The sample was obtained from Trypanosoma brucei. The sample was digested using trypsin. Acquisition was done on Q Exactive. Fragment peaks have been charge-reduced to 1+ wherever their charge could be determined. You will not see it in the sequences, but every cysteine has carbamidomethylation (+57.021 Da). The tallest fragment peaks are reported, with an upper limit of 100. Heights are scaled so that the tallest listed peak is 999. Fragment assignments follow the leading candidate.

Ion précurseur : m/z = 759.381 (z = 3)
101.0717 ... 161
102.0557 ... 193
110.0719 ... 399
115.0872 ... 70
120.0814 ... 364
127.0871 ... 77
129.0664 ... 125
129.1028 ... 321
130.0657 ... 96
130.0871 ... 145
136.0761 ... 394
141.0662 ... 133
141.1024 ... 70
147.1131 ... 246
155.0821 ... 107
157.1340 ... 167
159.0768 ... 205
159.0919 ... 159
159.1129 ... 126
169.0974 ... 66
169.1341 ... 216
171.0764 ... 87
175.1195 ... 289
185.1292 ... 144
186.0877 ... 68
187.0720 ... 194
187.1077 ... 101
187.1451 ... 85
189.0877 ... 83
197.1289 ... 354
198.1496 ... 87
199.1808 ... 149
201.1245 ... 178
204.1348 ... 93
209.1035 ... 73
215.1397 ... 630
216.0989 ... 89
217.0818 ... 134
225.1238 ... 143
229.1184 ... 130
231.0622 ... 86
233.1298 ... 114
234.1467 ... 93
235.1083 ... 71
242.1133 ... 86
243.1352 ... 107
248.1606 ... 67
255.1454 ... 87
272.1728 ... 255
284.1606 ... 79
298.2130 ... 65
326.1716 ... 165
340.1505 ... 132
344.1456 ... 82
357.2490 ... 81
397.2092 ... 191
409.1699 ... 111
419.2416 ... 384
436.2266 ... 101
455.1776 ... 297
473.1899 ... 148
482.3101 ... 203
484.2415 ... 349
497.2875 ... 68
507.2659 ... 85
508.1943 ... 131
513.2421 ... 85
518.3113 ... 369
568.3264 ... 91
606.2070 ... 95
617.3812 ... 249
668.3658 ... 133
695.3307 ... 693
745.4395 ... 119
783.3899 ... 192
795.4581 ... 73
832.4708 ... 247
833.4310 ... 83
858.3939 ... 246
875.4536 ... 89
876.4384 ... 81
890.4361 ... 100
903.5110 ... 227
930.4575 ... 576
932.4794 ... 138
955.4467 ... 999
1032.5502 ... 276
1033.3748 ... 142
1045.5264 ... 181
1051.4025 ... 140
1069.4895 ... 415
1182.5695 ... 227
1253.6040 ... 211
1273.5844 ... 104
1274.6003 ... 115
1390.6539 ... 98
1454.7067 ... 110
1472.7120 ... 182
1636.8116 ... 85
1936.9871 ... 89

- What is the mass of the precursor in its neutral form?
  2275.121 Da, calculated as (m/z − 1.00728) × 3.

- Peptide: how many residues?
  21 residues.

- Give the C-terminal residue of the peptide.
  Arginine [R].

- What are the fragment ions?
  y1 +R 175.1195, y3 +NF 436.2266, y4 +A 507.2659, y6 +GM 695.3307, y7 +Y 858.3939, y8 +P 955.4467, y9 +N 1069.4895, y10 +L 1182.5695, y11 +A 1253.6040, y12 +H 1390.6539, y14 +FV 1636.8116, y15²⁺ +L 875.4536, y19²⁺ 1045.5264, b2 +GE 187.0720, y13-NH3 1472.7120, b17-H2O²⁺ 876.4384, a2 159.0768, a3 216.0989, GPS internal 242.1133, PSV internal 284.1606, LFVH internal 497.2875, immonium E 102.0557, immonium H 110.0719, immonium F 120.0814, immonium Y 136.0761

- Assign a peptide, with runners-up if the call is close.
  GEGPSVLFVHALNPYGMANFR
Confidence: 99%